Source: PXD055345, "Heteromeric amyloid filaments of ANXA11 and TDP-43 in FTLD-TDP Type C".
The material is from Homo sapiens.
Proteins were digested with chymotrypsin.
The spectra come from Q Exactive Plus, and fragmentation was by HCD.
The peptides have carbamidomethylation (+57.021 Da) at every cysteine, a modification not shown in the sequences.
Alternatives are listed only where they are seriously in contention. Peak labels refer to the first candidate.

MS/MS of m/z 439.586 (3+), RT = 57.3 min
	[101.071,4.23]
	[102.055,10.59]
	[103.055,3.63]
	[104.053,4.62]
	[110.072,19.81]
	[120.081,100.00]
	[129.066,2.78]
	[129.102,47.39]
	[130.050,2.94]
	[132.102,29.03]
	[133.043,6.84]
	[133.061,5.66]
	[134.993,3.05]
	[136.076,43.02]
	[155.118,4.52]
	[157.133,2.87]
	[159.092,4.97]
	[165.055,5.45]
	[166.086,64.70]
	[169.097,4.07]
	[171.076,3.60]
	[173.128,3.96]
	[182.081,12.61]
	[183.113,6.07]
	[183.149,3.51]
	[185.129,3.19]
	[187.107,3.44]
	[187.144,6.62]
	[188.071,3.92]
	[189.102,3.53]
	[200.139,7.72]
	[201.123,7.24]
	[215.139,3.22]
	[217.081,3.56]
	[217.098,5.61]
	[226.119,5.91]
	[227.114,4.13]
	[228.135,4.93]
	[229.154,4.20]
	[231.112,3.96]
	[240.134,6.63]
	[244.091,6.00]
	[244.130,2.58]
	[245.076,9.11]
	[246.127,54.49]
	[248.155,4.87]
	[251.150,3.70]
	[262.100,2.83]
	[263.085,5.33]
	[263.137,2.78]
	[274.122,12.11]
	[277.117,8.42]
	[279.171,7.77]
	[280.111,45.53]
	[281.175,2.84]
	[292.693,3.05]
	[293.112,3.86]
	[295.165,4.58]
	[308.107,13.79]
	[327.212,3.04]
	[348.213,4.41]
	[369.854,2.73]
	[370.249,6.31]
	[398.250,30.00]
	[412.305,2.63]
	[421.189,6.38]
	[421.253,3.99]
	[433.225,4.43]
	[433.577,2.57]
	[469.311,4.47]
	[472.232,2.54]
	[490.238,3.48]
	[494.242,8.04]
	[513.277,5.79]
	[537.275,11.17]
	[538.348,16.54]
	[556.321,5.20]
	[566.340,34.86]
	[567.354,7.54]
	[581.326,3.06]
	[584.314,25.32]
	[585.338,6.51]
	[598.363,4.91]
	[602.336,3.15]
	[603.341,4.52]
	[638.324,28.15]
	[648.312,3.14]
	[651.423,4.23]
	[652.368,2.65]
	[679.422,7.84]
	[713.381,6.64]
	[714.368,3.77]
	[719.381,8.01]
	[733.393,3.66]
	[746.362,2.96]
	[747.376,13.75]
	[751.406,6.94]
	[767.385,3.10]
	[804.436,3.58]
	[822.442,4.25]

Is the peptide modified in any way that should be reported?
No reportable modification.

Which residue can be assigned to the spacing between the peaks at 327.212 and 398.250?
The separation is 71.038, consistent with alanine (A) at residue mass 71.037.

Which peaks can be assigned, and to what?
[(120.081, "imm F"), (166.086, "y1"), (566.340, "b6"), (398.250, "b4"), (638.324, "y5"), (538.348, "a6"), (537.275, "y4"), (277.117, "y2-NH3"), (679.422, "b7"), (751.406, "y6"), (240.134, "int APA"), (226.119, "int GAP"), (248.155, "b5^2"), (822.442, "y7"), (651.423, "a7"), (101.071, "imm Q"), (733.393, "y6-H2O"), (804.436, "y7-H2O"), (327.212, "b3"), (433.577, "precursor-H2O^3")]

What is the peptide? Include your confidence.
RLGAPALTSRQF (99%)

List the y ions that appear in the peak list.
y1, y4, y5, y6 and y7.

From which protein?
Serine hydroxymethyltransferase, mitochondrial (SHMT2, P34897), residues 425 to 436.